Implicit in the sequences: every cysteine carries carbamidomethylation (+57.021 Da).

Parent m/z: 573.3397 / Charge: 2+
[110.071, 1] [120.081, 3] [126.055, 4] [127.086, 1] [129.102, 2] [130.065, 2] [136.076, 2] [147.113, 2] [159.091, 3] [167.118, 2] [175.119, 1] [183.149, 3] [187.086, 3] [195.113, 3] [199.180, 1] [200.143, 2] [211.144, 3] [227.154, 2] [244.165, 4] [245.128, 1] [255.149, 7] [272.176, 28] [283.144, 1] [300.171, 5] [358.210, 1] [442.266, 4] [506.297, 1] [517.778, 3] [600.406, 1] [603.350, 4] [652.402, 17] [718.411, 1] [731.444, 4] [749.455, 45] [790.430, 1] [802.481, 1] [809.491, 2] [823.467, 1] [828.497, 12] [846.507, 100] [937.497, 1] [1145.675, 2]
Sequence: WIPPPLPTPK, probability 0.99
Modifications: none | Molecular formula: C58H88N12O12 | Theoretical neutral mass: 1144.6645 Da | Intensity explained: 84% | Measured neutral mass: 1144.665 Da
Assigned peaks:
y1-H2O 129.102
y1 147.113
immonium W 159.091
int(PP-CO) 167.118
int(IP-CO) 183.149
int(PP) 195.113
int(IP) 211.144
y2 244.165
a2 272.176
b2 300.171
y4 442.266
int(PPLPT) 506.297
int(PPPLPT) 603.350
y6 652.402
y7-H2O 731.444
y7 749.455
y8-H2O 828.497
y8 846.507
prec 1145.675

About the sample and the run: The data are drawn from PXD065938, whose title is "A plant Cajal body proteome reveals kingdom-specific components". The sample is from Nicotiana benthamiana. Conditions of this sample: material: leaf nuclear fractions and isolated Cajal bodies; extract: fluorescence-activated sorted nuclei and particles, crosslink reversed; method: label-free, Orbitrap Exploris 480, top20 HCD; pooled peak list. Digestion of the proteins employed trypsin. Processing: isotope clusters collapsed and converted to charge 1; other peaks left as measured.